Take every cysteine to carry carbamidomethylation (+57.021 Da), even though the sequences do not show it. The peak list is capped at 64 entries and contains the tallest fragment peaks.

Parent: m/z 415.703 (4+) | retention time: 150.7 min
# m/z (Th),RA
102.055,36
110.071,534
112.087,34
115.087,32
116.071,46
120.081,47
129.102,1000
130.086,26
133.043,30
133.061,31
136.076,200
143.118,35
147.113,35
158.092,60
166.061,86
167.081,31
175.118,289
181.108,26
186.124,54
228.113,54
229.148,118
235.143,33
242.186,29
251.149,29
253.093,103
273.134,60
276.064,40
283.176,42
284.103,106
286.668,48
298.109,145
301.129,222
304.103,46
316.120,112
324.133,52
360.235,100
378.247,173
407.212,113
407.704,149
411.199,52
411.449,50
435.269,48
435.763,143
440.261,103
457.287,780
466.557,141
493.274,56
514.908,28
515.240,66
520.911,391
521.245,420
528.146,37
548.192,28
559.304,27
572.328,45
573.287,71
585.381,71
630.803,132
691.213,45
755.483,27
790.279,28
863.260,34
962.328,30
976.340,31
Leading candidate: VYHDCDDGLKPGKR
Assignment confidence: confident, 99%
Also possible: n/a
Molecular formula: C70H110N22O23S | Monoisotopic mass: 1658.7835 Da | Bonds covered: 12 of 13 | Taxon: Brugia malayi | Precursor neutral mass: 1658.783 Da | Order taken from the database: G12-K13
Fragment matches:
- 110.071: imm H
- 112.087: imm R-NH3
- 133.043: imm C(cam)
- 136.076: imm Y
- 158.092: y1-NH3
- 175.118: y1
- 186.124: internal GK
- 229.148: y4++
- 235.143: a2
- 242.186: internal LK
- 253.093: internal HD
- 273.134: internal YH-CO
- 276.064: internal DC
- 283.176: internal KPG
- 301.129: internal YH
- 360.235: y3
- 378.247: y7++
- 411.199: precursor-H2O++++
- 411.449: precursor-NH3++++
- 435.763: y8++
- 440.261: y4-NH3
- 457.287: y4
- 466.557: y12+++
- 493.274: y9++
- 520.911: y13+++
- 521.245: y13+++ isotope
- 528.146: internal HDCD
- 573.287: y10++
- 585.381: y5
- 630.803: y11++
- 755.483: y7
- 790.279: b6
- 962.328: b8

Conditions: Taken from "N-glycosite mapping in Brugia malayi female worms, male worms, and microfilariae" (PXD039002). The sample comes from Brugia malayi. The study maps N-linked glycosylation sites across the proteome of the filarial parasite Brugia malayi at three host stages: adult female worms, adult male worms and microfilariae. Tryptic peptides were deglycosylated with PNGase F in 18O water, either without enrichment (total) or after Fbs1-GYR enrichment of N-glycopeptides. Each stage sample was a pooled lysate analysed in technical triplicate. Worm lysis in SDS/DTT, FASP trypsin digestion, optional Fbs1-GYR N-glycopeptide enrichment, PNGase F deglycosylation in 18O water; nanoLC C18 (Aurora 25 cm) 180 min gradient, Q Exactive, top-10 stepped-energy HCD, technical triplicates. Conditions of this sample: material: whole worms; time: adult male; treatment: PNGase F deglycosylation in 18O water; extract: total tryptic peptides (no enrichment). Peptides were produced with trypsin as the protease. Acquired on Q Exactive.